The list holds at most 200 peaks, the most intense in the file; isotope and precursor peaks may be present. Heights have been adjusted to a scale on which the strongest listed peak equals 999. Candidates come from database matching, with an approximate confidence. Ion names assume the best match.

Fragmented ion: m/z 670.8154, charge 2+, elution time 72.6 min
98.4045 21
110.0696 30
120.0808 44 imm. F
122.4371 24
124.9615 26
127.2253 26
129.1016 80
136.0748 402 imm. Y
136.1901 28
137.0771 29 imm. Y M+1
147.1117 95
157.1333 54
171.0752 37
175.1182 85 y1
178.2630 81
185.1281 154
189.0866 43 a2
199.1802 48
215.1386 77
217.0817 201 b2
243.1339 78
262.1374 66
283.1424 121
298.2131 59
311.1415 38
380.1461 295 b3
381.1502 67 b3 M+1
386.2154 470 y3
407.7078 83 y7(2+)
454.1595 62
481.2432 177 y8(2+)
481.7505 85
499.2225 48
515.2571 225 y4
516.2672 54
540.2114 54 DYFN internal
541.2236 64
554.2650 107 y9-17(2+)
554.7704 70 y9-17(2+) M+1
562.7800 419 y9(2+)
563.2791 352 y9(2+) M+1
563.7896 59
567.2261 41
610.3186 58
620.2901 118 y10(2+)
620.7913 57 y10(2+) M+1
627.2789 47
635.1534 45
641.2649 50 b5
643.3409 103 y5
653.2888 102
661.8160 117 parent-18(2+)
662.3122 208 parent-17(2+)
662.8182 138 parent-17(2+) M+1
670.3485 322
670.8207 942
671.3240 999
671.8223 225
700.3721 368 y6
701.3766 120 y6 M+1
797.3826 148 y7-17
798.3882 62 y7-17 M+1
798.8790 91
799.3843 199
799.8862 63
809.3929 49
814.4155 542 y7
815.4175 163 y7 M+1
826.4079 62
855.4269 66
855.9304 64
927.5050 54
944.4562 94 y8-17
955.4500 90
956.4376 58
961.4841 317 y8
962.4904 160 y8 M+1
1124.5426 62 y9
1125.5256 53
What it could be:
* TDYFNGKEPNR - very high, 99%
Mods: none
Formula: C58H85N17O20
Error: +0.4 ppm
Intensity explained: 54%
Cleavages seen: 9 of 10
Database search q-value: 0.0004
Observed mass: 1339.616 Da
Residues the ladder does not order: P9-N10

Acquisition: Experimental condition: organism: Saccharomyces cerevisiae. The peptides come from proteins digested with trypsin. The fragments were produced by HCD.